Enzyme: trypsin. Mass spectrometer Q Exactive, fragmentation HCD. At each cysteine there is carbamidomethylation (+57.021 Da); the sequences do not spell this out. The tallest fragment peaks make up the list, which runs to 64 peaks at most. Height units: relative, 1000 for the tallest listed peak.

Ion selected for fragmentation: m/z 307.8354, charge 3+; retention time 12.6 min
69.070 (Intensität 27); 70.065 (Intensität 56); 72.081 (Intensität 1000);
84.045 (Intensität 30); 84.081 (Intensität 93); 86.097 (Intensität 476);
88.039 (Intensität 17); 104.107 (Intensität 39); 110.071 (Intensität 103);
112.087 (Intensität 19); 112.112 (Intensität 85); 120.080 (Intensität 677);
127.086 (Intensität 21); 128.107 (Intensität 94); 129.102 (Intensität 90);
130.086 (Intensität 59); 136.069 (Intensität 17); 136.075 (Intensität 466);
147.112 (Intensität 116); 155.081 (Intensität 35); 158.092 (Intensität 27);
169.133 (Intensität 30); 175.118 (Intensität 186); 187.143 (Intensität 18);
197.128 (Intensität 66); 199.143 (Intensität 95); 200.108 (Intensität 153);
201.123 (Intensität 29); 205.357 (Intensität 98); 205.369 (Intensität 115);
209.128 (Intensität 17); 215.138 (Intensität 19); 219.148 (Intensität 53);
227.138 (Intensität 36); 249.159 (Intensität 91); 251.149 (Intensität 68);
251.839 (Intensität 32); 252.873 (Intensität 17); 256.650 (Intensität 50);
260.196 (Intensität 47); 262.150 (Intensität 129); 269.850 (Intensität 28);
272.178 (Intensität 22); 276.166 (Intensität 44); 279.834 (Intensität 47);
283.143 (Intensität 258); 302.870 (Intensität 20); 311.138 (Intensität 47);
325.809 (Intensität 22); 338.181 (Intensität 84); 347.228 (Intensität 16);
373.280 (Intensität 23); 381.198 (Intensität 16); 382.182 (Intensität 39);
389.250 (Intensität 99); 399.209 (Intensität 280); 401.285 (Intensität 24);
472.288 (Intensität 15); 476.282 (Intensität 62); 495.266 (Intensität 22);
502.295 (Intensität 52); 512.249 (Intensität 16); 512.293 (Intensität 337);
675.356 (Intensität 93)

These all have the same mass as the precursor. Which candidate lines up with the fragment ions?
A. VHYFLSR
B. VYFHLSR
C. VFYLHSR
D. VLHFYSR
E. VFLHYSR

Option C. Series b and y, matched ions: 2 for A, 4 for B, 8 for C, 2 for D and 4 for E.

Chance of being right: 0.99
Peak identities: 72.081 is immonium V, 86.097 is immonium L/I, 110.071 is immonium H, 112.087 is immonium R-NH3, 120.080 is immonium F, 136.075 is immonium Y, 158.092 is y1-NH3, 175.118 is y1, 200.108 is y3++, 219.148 is a2, 251.149 is LH internal, 256.650 is y4++, 262.150 is y2, 283.143 is FY-CO internal, 311.138 is FY internal, 338.181 is y5++, 381.198 is y3-H2O, 382.182 is y3-NH3, 399.209 is y3, 495.266 is y4-NH3, 512.293 is y4, 675.356 is y5